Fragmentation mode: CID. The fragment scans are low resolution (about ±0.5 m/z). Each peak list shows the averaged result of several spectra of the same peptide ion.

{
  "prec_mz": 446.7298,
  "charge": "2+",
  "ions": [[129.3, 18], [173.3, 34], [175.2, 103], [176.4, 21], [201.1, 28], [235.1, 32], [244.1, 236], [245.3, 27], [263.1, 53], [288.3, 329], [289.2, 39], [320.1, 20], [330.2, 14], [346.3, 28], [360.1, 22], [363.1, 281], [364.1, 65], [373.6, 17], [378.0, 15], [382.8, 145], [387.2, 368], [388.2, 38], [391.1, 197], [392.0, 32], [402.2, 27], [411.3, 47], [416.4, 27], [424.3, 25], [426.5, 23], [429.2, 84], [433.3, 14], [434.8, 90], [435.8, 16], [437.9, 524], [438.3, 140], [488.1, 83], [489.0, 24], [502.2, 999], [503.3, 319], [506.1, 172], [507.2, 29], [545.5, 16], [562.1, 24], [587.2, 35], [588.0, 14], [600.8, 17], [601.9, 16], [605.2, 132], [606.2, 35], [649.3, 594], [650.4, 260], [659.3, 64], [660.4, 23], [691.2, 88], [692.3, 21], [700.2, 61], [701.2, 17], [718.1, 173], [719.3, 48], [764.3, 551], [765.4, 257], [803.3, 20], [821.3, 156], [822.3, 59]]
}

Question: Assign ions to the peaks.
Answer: y1 175.2, y2 288.3, y3 387.2, y4 502.2, y5 649.3, y6 764.3, y6^2 382.8, y7 821.3, y7^2 411.3, b3 244.1, b4 391.1, b5 506.1, b6 605.2, y7-H2O 803.3, b5-H2O 488.1, b6-H2O 587.2, b7-H2O 700.2, a4 363.1, precursor-H2O^2 437.9, y3 isotope 388.2, b4 isotope 392.0, b5-H2O isotope 489.0, y4 isotope 503.3, b5 isotope 507.2, b6 isotope 606.2, y5 isotope 650.4, b7-H2O isotope 701.2, y6 isotope 765.4, y7 isotope 822.3

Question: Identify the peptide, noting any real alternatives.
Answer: AGDFDVLR
Reliability: confident, 99%

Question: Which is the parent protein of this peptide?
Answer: Aminopeptidase N (pepN, P04825), residues 191 to 198.

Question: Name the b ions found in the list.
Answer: b3, b4, b5 and b6.

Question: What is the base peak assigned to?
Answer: Assignment for m/z 502.2: y4, i.e. the last 4 residues (DVLR), charge 1+.